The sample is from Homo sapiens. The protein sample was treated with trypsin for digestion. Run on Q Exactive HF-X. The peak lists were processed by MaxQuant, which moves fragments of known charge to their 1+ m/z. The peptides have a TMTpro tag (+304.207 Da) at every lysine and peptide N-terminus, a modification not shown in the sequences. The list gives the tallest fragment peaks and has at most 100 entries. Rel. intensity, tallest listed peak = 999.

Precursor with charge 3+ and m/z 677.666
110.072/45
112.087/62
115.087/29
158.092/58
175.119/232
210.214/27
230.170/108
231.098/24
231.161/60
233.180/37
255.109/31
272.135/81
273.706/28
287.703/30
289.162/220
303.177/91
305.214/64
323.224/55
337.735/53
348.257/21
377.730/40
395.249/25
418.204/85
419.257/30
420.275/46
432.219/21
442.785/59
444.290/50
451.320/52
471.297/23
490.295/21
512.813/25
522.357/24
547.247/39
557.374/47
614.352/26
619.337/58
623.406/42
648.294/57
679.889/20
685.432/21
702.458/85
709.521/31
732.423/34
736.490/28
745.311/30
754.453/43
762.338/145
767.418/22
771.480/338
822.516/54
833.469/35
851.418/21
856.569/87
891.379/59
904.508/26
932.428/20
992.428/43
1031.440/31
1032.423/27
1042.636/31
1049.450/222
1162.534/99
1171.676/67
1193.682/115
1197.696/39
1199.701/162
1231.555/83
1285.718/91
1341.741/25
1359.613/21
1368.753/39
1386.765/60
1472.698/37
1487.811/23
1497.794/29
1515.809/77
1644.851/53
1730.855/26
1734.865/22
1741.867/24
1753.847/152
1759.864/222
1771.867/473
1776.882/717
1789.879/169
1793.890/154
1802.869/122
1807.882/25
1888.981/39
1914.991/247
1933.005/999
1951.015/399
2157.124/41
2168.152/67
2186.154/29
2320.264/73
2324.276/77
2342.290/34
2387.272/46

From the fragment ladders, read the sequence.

Precursor: m/z 677.666; charge: 3+; neutral mass: 2029.976 Da.

Here is the y series, read from the C-terminus and starting from water plus a proton (19.018):
y1 175.119: +156.101 = R
y2 289.162: +114.043 = N
y3 418.204: +129.042 = E
y4 547.247: +129.043 = E
y5 648.294: +101.047 = T
y6 762.338: +114.044 = N
y7 891.379: +129.041 = E
y8 992.428: +101.049 = T
y9 1049.450: +57.022 = G
y10 1162.534: +113.084 = L/I
Subtracting the last y ion from MH+: 868.45 = an open gap

These steps get as far as {868.45}LGTENTEENR, leaving the gaps open. L stands for leucine or isoleucine, which have the same mass.

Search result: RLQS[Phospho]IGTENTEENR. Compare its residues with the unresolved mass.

[TMTpro]-RLQS[Phospho] weighs 868.449, for the gap of 868.45.
The whole peptide comes to 2029.975 Da, against 2029.976 measured.

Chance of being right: 0.99
Ion assignments: 112.087 -> imm(R-NH3) | 158.092 -> y1-NH3 | 175.119 -> y1 | 231.161 -> b1 2+ | 272.135 -> y2-NH3 | 287.703 -> b2 2+ | 289.162 -> y2 | 305.214 -> tag ion | 418.204 -> y3 | 442.785 -> b5-H3PO4 2+ | 471.297 -> b6-H3PO4 2+ | 547.247 -> y4 | 557.374 -> b2-NH3 | 648.294 -> y5 | 685.432 -> b3-NH3 | 702.458 -> b3 | 745.311 -> y6-NH3 | 762.338 -> y6 | 771.480 -> b4-H3PO4 | 891.379 -> y7 | 992.428 -> y8 | 1031.440 -> y9-H2O | 1032.423 -> y9-NH3 | 1042.636 -> b7-H3PO4 | 1049.450 -> y9 | 1162.534 -> y10 | 1171.676 -> b8-H3PO4 | 1231.555 -> y11-H3PO4 | 1285.718 -> b9-H3PO4 | 1359.613 -> y12-H3PO4 | 1386.765 -> b10-H3PO4 | 1472.698 -> y13-H3PO4 | 1515.809 -> b11-H3PO4 | 1644.851 -> b12-H3PO4